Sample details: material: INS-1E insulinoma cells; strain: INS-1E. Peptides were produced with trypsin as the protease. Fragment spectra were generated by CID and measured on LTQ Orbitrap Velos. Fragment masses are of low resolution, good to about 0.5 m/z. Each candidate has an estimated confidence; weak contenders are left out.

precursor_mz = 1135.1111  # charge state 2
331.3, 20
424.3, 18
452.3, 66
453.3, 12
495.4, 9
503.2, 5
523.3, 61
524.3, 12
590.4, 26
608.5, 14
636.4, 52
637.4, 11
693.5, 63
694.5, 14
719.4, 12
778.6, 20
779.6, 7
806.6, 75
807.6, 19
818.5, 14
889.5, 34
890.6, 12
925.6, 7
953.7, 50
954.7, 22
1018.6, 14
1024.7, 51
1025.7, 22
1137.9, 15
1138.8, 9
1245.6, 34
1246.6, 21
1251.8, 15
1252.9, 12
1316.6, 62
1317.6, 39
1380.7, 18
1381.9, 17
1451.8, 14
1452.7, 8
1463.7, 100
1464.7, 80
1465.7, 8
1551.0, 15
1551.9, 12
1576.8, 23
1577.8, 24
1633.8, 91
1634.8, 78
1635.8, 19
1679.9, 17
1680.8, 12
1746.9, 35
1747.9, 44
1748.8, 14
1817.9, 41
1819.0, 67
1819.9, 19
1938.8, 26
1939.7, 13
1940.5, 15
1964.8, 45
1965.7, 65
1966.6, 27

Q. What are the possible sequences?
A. {"(itraq8)-FALGIFAINEAVESGDVGR": "99%"}

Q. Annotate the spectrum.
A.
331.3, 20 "y3+"
424.3, 18 "a1+"
452.3, 66 "b1+"
453.3, 12 "b1+ isotope"
495.4, 9 "a2+"
503.2, 5 "y5+"
523.3, 61 "b2+"
524.3, 12 "b2+ isotope"
590.4, 26 "y6+"
608.5, 14 "a3+"
636.4, 52 "b3+"
637.4, 11 "b3+ isotope"
693.5, 63 "b4+"
694.5, 14 "b4+ isotope"
719.4, 12 "y7+"
778.6, 20 "a5+"
779.6, 7 "?"
806.6, 75 "b5+"
807.6, 19 "b5+ isotope"
818.5, 14 "y8+"
889.5, 34 "y9+"
890.6, 12 "y9+ isotope"
925.6, 7 "a6+"
953.7, 50 "b6+"
954.7, 22 "b6+ isotope"
1018.6, 14 "y10+"
1024.7, 51 "b7+"
1025.7, 22 "b7+ isotope"
1137.9, 15 "b8+"
1138.8, 9 "b8+ isotope"
1245.6, 34 "y12+"
1246.6, 21 "y12+ isotope"
1251.8, 15 "b9+"
1252.9, 12 "b9+ isotope"
1316.6, 62 "y13+"
1317.6, 39 "y13+ isotope"
1380.7, 18 "b10+"
1381.9, 17 "b10+ isotope"
1451.8, 14 "b11+"
1452.7, 8 "b11+ isotope"
1463.7, 100 "y14+"
1464.7, 80 "y14+ isotope"
1465.7, 8 "?"
1551.0, 15 "b12+"
1551.9, 12 "b12+ isotope"
1576.8, 23 "y15+"
1577.8, 24 "y15+ isotope"
1633.8, 91 "y16+"
1634.8, 78 "y16+ isotope"
1635.8, 19 "?"
1679.9, 17 "b13+"
1680.8, 12 "b13+ isotope"
1746.9, 35 "y17+"
1747.9, 44 "y17+ isotope"
1748.8, 14 "?"
1817.9, 41 "y18+"
1819.0, 67 "?"
1819.9, 19 "?"
1938.8, 26 "?"
1939.7, 13 "?"
1940.5, 15 "?"
1964.8, 45 "?"
1965.7, 65 "?"
1966.6, 27 "?"

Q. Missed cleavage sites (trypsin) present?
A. No, none.

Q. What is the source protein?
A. IQ motif containing GTPase activating protein 1 (Iqgap1, A0A8I6AJK7, Rattus norvegicus), residues 742 to 760.

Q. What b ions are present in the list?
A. b1, b2, b3, b4, b5, b6, b7, b8, b9, b10, b11, b12 and b13.

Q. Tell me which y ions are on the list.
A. y3, y5, y6, y7, y8, y9, y10, y12, y13, y14, y15, y16, y17 and y18.